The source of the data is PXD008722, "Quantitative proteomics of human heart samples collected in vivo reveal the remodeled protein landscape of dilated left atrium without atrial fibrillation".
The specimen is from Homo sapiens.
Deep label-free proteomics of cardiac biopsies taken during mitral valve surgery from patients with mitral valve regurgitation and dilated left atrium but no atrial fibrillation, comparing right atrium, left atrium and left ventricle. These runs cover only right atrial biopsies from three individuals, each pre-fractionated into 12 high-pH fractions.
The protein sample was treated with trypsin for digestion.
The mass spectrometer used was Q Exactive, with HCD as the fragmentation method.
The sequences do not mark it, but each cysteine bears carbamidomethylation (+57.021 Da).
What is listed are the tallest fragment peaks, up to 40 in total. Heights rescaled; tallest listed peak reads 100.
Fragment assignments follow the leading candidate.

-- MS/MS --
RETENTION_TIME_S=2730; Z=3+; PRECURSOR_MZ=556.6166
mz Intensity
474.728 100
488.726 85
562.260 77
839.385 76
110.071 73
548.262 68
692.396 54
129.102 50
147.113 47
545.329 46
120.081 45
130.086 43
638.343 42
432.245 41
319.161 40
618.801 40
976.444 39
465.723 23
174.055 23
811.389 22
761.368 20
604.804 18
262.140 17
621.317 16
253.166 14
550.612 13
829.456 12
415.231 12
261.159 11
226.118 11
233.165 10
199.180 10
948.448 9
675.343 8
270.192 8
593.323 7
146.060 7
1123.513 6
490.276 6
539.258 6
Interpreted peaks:
| m/z | ion |
|---|---|
| 147.113 | y1 +K |
| 262.140 | y2 +D |
| 319.161 | y3 +G |
| 432.245 | y4 +L |
| 545.329 | y5 +L |
| 692.396 | y6 +F |
| 829.456 | y7 +H |
| 415.231 | y7++ |
| 270.192 | b2 +LR |
| 490.276 | b4 +YG |
| 621.317 | b5 +M |
| 839.385 | b6 +W[Dioxidation] |
| 976.444 | b7 +H |
| 488.726 | b7++ |
| 1123.513 | b8 +F |
| 562.260 | b8++ |
| 618.801 | b9++ +L |
| 675.343 | b10++ +L |
| 761.368 | b12++ +GD |
| 129.102 | y1-H2O |
| 130.086 | y1-NH3 |
| 253.166 | b2-NH3 |
| 593.323 | a5 |
| 811.389 | a6 |
| 948.448 | a7 |
| 550.612 | precursor-H2O+++ |
| 233.165 | internal FL-CO |
| 261.159 | internal FL |
| 110.071 | immonium H |
| 120.081 | immonium F |
Sequences that fit:
#1 LRYGMW[Dioxidation]HFLLGDK [very likely, 90%]
Molecular formula: C78H114N20O19S
Monoisotopic mass: 1666.8290 Da
Matched intensity: 75%
Backbone bonds with an ion: 10 of 12
Species: Homo sapiens
Residues the ladder does not order: L1-R2, Y3-G4